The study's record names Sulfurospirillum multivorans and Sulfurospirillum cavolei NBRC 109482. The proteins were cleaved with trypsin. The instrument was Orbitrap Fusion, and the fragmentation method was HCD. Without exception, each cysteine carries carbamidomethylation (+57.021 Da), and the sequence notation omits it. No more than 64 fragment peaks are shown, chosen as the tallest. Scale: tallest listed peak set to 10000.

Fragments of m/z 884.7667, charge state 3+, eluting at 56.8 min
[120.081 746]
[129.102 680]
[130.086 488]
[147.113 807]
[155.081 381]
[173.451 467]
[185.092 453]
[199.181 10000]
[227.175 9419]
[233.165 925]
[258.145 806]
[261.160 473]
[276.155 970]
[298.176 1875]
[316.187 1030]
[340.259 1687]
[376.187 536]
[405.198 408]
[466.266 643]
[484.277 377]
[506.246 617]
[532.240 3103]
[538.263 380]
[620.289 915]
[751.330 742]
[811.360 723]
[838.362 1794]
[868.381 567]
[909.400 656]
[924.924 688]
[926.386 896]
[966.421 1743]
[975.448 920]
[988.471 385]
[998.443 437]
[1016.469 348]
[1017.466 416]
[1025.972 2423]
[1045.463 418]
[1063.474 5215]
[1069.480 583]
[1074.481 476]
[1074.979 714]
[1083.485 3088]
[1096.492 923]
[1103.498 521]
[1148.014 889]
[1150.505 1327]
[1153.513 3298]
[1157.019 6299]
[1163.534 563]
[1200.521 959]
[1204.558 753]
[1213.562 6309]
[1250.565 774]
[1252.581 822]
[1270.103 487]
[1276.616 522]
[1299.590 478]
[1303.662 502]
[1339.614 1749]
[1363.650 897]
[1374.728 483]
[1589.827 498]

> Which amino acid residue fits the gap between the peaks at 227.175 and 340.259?
With a residue mass of 113.084, leucine or isoleucine (L/I) matches the gap of 113.084.

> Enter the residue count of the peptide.
A total of 24 residues.

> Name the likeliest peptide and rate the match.
#1 IIIFDTTLRDGEQSPGASMNTEEK: very high

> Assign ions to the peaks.
* 120.081 = imm. F
* 129.102 = y1-H2O
* 130.086 = y1-NH3
* 147.113 = y1
* 155.081 = int(PG)
* 185.092 = int(SP)
* 199.181 = a2
* 227.175 = b2
* 233.165 = int(IF-CO)
* 258.145 = y2-H2O
* 261.160 = int(IF)
* 276.155 = y2
* 340.259 = b3
* 376.187 = int(IFD)
* 405.198 = y3
* 506.246 = y4
* 532.240 = y10²⁺
* 620.289 = y5
* 751.330 = y6
* 838.362 = y7
* 868.381 = y16²⁺
* 909.400 = y8
* 924.924 = y17²⁺
* 966.421 = y9
* 975.448 = y18²⁺
* 1017.466 = y19-NH3²⁺
* 1025.972 = y19²⁺
* 1045.463 = y10-H2O
* 1063.474 = y10
* 1074.481 = y20-H2O²⁺
* 1074.979 = y20-NH3²⁺
* 1083.485 = y20²⁺
* 1148.014 = y21-H2O²⁺
* 1150.505 = y11
* 1157.019 = y21²⁺
* 1204.558 = y22-H2O²⁺
* 1213.562 = y22²⁺
* 1270.103 = y23²⁺
* 1374.728 = b12
* 1589.827 = b14
Likely interfering peptide: TTLISVGGIDSADEAYR/2 at m/z 884.44, with b3 316.187, y4 538.263, y7 811.360, y8 926.386, y10 1096.492, y11 1153.513, y12 1252.581, y13 1339.614